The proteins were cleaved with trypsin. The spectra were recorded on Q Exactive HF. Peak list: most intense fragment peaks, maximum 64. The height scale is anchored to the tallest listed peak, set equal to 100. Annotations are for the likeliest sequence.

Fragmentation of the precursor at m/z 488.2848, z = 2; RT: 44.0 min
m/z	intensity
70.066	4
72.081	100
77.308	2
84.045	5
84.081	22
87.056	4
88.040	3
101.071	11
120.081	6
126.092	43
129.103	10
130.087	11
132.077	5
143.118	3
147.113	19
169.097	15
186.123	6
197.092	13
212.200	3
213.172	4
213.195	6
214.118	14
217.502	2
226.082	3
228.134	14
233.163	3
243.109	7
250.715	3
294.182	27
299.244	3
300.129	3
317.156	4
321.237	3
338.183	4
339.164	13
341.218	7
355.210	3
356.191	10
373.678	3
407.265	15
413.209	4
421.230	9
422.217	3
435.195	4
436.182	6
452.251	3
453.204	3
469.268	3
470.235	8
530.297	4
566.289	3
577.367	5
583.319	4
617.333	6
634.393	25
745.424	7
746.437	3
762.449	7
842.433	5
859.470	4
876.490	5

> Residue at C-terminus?
Lysine, i.e. K.

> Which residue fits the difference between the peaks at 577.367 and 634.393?
The match is glycine (G): gap 57.026, residue mass 57.021.

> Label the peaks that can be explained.
imm V = 72.081; imm K(ac)-NH3 = 126.092; y2 = 294.182; y5 = 634.393; imm K-NH3 = 84.081; y1 = 147.113; y3 = 407.265; GK(ac) internal = 228.134; b2 = 214.118; b2-NH3 = 197.092; imm Q = 101.071; y1-NH3 = 130.087; QGK(ac) internal = 356.191; y1-H2O = 129.103; NQGK(ac) internal = 470.235; GK(ac)I internal = 341.218; y6 = 762.449; y6-NH3 = 745.424; NQ internal = 243.109; a2 = 186.123; imm F = 120.081; y7 = 876.490; imm Q-NH3 = 84.045; y4 = 577.367; y7-NH3 = 859.470; imm N = 87.056; NQG internal = 300.129; imm K(ac) = 143.118

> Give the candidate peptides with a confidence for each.
VNQGK(ac)IFK (confident)

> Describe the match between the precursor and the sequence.
m/z (calc) = 488.2847; error = +0.1 ppm.

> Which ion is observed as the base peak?
Ion imm V is the peak at m/z 72.081: the immonium ion of valine.

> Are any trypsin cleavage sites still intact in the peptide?
Missed cleavages: none.

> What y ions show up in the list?
y1, y2, y3, y4, y5, y6 and y7.